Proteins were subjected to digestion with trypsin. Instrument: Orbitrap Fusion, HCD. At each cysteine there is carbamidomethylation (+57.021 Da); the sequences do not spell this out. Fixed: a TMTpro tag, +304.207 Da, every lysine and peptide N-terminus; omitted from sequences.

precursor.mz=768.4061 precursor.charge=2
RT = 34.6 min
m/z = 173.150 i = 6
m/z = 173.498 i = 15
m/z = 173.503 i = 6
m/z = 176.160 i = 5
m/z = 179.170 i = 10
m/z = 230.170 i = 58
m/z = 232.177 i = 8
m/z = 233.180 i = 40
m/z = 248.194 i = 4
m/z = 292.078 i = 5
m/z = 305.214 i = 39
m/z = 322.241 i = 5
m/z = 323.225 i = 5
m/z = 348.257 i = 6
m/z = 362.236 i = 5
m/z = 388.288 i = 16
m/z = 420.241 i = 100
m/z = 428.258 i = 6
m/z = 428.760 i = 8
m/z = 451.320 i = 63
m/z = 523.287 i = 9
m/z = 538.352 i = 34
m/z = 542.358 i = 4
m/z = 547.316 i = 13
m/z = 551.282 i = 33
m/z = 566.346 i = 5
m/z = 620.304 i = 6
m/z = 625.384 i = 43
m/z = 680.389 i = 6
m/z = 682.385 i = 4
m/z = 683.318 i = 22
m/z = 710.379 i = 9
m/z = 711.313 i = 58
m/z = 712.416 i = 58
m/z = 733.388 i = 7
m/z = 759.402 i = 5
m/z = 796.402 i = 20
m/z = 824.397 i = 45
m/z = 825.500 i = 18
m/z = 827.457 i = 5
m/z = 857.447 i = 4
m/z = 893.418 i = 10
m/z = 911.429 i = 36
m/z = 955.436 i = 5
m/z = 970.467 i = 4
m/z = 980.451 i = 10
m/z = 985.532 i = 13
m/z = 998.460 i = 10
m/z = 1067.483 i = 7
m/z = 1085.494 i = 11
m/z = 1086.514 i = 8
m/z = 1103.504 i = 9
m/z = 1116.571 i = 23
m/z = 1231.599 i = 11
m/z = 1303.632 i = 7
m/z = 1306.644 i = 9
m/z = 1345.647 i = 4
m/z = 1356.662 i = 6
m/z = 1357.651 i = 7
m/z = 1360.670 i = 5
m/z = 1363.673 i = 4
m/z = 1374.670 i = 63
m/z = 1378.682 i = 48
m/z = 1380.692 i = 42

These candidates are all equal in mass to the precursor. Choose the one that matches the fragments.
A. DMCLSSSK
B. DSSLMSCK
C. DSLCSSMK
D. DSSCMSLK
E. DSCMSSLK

Option A, DMCLSSSK.

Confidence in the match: 0.99
Fragment annotation: 292.078 is int MC | 305.214 is whole tag | 420.241 is b1 | 451.320 is y1 | 523.287 is a2 | 538.352 is y2 | 551.282 is b2 | 625.384 is y3 | 683.318 is a3 | 711.313 is b3 | 712.416 is y4 | 759.402 is precursor-H2O^2 | 796.402 is a4 | 824.397 is b4 | 825.500 is y5 | 893.418 is b5-H2O | 911.429 is b5 | 970.467 is a6 | 980.451 is b6-H2O | 985.532 is y6 | 998.460 is b6 | 1067.483 is b7-H2O | 1085.494 is b7 | 1116.571 is y7
Another precursor seems to contribute: GGQYFNDK/2 at m/z 768.92, with 547.316 is b3 | 566.346 is y2 | 680.389 is y3 | 710.379 is b4 | 827.457 is y4 | 857.447 is b5 | 1086.514 is b7